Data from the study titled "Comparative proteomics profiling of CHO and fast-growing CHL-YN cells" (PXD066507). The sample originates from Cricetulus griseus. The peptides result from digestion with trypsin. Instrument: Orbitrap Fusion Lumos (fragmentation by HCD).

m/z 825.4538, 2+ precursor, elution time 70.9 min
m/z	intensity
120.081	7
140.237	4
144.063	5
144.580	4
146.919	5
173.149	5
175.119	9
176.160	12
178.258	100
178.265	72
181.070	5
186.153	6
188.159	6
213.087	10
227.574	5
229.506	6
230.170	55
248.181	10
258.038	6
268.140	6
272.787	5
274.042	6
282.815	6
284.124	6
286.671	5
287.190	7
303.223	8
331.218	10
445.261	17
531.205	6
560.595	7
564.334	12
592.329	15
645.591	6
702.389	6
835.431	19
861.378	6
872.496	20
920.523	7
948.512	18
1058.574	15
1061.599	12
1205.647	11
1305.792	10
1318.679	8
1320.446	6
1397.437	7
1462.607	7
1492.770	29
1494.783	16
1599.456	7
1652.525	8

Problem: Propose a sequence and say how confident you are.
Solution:
#1 [TMT6plex]-TNFWGLLATNQR (prob. 0.99)

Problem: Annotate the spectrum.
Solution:
230.170,whole tag
872.496,y8+
835.431,b5+
948.512,b6+
445.261,b2+
1058.574,y9+
592.329,b3+
564.334,a3+
1061.599,b7+
1205.647,y10+
331.218,b1+
175.119,y1+
303.223,a1+
920.523,a6+
120.081,imm(F)
702.389,y6+